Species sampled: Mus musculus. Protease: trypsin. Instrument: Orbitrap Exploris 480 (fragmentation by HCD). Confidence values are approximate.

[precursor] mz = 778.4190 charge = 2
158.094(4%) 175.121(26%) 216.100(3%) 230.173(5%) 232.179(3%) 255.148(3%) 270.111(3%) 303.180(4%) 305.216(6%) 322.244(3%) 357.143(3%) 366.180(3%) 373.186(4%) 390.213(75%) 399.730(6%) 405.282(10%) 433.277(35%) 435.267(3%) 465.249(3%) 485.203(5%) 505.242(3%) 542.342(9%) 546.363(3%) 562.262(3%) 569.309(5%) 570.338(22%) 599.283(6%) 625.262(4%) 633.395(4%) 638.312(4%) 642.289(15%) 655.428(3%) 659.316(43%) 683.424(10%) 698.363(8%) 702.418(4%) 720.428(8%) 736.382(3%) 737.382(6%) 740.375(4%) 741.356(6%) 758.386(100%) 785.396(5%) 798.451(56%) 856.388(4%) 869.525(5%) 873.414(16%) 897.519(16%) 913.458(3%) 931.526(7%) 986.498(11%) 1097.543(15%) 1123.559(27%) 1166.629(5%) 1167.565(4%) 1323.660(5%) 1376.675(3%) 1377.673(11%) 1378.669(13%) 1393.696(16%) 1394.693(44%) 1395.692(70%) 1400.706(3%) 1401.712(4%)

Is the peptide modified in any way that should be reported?
Yes, modified as follows: a TMTpro tag on the N-terminus.

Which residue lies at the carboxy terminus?
Arginine (R).

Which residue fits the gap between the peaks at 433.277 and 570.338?
They sit 137.061 apart, and that matches histidine (H) (residue mass 137.059).

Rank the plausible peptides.
- (+304.21)-QHLDVPGDSQR, probability 99%

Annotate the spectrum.
758.386 → y7
390.213 → y3
798.451 → b4
659.316 → y6
433.277 → b1
1123.559 → y10
175.121 → y1
570.338 → b2
897.519 → b5
873.414 → y8
642.289 → y6-NH3
986.498 → y9
405.282 → a1
683.424 → b3
542.342 → a2
741.356 → y7-NH3
305.216 → tag ion
1166.629 → b8
485.203 → int PGDSQ
869.525 → a5
740.375 → y7-H2O
303.180 → y2
158.094 → y1-NH3
373.186 → y3-NH3
856.388 → y8-NH3
465.249 → int HLDV
655.428 → a3
270.111 → int PGD
366.180 → int HLD
357.143 → int PGDS
562.262 → y5
216.100 → int SQ
505.242 → y4

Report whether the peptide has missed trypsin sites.
It has none.

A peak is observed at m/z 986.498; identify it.
The identity of the m/z 986.498 peak is y9: the last 9 residues (LDVPGDSQR), charge 1+.

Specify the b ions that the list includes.
b1, b2, b3, b4, b5 and b8.

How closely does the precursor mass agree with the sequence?
m/z calculated: 778.4110. Resulting error: +10.2 ppm.